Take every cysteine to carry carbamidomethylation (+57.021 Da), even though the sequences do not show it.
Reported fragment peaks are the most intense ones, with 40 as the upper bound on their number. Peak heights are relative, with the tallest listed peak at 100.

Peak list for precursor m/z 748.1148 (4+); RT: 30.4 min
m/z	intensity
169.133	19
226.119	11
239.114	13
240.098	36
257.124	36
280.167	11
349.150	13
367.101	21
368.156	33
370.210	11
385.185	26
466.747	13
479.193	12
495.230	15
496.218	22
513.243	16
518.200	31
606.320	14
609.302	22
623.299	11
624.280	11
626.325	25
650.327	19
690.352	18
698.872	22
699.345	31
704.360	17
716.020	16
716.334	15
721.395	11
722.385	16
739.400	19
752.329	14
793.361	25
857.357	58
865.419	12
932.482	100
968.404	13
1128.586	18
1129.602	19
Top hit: QQQQLLIQQQQQQQQQQPQQNHM(+15.99)S
ID confidence: fairly confident
Runners-up: none close
Calculated mass: 2988.4220 Da; Mass error: +2.7 ppm; Intensity explained: 46%; Backbone bonds with an ion: 6 of 23; Taxon: Mus musculus; Neutral mass: 2988.430 Da
Labelled peaks:
int(QP)	226.119
b2-H2O	239.114
b2-NH3	240.098
b2	257.124
b3-NH3	368.156
int(QQL)	370.210
b3	385.185
b4-H2O	495.230
b4-NH3	496.218
b4	513.243
b5-NH3	609.302
b5	626.325
b6-H2O	721.395
b6-NH3	722.385
b6	739.400
y7-CH4SO	793.361
y7	857.357

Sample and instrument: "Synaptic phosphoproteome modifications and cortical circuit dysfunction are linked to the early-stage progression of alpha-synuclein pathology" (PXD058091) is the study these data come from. Taxonomy: Mus musculus. Proteins were cut into peptides with trypsin. Instrument: Orbitrap Fusion Lumos (fragmentation by HCD).